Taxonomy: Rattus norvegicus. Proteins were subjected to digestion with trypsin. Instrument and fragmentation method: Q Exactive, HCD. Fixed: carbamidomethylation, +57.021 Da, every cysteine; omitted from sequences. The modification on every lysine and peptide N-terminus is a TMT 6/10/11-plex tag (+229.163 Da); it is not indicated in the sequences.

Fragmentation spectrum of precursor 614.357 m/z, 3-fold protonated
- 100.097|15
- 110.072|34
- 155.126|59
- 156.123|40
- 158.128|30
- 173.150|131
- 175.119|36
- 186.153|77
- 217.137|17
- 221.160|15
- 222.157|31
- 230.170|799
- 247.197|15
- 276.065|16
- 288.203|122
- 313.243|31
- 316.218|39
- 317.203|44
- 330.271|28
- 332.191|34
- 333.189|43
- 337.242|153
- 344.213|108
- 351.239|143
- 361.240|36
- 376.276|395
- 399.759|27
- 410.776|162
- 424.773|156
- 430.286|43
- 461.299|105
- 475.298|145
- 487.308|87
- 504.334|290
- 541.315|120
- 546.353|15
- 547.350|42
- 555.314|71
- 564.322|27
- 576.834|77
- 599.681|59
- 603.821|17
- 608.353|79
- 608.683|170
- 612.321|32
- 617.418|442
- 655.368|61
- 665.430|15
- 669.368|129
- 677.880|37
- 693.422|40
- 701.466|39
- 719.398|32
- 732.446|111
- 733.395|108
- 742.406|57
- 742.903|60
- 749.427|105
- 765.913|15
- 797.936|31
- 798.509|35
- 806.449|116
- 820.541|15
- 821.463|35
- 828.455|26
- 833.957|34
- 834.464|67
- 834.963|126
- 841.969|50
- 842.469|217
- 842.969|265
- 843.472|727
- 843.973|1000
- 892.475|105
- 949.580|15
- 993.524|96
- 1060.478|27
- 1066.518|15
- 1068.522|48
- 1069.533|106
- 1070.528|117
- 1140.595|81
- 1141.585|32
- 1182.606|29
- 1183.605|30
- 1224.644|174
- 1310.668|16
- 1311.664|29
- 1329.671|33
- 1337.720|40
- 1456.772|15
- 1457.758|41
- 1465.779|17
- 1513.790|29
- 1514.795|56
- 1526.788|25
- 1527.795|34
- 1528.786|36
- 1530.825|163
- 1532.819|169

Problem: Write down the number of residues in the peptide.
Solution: 9 residues.

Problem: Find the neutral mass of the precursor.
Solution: The m/z less the proton mass (1.00728), all multiplied by 3, is 1840.049 Da.

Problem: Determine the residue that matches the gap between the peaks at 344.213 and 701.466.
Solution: The gap is 357.253, which matches lysine (K) with a TMT 6/10/11-plex tag, residue mass 357.258.

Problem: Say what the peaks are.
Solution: cleaved tag = 230.170, y3 = 617.418, y1 = 376.276, y2 = 504.334, b6 = 1224.644, p-NH3³⁺ = 608.683, b3²⁺ = 424.773, b4²⁺ = 475.298, b2²⁺ = 351.239, b7²⁺ = 669.368, y4 = 732.446, b1 = 344.213, b8²⁺ = 733.395, y5 = 892.475, y8²⁺ = 749.427, y6 = 993.524, y2-NH3 = 487.308, y7 = 1140.595, p-H2O³⁺ = 608.353, b5²⁺ = 555.314, b7 = 1337.720, a1 = 316.218, b2 = 701.466, b8 = 1465.779, b6-H2O²⁺ = 603.821, a3 = 820.541, b4 = 949.580

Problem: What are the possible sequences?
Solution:
1. NKFTCDIQK 0.99

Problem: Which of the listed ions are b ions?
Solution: b1, b2, b3, b4, b5, b6, b7 and b8.

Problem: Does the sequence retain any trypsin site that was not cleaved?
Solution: Uncut after K2; total 1.

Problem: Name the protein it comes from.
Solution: Receptor-type tyrosine-protein phosphatase C (Ptprc, P04157), residues 293 to 301; number of other genes with the same peptide: 4.